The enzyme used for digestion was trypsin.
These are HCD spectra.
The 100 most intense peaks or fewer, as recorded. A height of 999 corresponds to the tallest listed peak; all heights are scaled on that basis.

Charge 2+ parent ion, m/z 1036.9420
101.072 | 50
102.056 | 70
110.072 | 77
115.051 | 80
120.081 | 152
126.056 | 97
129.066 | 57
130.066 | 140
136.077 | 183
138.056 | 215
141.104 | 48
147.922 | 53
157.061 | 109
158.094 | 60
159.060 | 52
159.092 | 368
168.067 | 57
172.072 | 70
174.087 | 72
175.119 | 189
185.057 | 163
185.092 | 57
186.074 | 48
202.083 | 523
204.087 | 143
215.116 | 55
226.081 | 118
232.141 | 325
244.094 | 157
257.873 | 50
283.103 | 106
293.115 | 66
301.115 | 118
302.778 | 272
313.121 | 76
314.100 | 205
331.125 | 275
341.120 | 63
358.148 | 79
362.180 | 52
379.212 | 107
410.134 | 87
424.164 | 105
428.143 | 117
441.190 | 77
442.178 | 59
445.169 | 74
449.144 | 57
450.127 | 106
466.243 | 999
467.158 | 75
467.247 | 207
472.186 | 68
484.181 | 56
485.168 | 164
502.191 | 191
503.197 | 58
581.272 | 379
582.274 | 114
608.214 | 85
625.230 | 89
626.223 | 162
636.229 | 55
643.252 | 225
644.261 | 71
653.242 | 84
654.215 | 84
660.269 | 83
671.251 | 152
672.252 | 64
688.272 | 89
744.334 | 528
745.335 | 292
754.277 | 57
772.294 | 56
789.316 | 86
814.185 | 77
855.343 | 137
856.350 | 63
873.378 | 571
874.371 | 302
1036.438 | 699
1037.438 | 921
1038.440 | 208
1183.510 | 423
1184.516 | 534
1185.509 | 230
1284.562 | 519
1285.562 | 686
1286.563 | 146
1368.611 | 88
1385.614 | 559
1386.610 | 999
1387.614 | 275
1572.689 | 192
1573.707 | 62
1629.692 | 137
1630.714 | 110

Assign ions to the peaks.
mz,ion
175.119,y1 +R
232.141,y2 +G
379.212,y3 +F
466.243,y4 +S
581.272,y5 +D
744.334,y6 +Y
873.378,y7 +E
1183.510,y9 +FY
1284.562,y10 +T
1385.614,y11 +T
202.083,b2 +SN
331.125,b3 +E
445.169,b4 +N
502.191,b5 +G
688.272,b6 +W
789.316,b7 +T
158.094,y1-NH3
215.116,y2-NH3
362.180,y3-NH3
185.057,b2-NH3
313.121,b3-H2O
314.100,b3-NH3
428.143,b4-NH3
484.181,b5-H2O
485.168,b5-NH3
671.251,b6-NH3
772.294,b7-NH3
174.087,a2
172.072,internal-NG
226.081,internal-NE-H2O
244.094,internal-NE
283.103,internal-ENG-H2O
293.115,internal-YE
301.115,internal-ENG
102.056,immonium E
120.081,immonium F
136.077,immonium Y
159.092,immonium W
467.247,y4+i
503.197,b5+i
582.274,y5+i
672.252,b6-NH3+i
745.335,y6+i
1184.516,y9+i
1185.509,y9+2i
1285.562,y10+i
1286.563,y10+2i

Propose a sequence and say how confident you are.
SNENGWTTFYEYDSFGR, 0.99

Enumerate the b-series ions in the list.
b2, b3, b4, b5, b6 and b7.

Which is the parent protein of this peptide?
Teneurin-4 (Tenm4, Q3UHK6, Mus musculus), residues 1688 to 1704; it is shared, with other genes numbering 2.

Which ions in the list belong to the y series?
y1, y2, y3, y4, y5, y6, y7, y9, y10 and y11.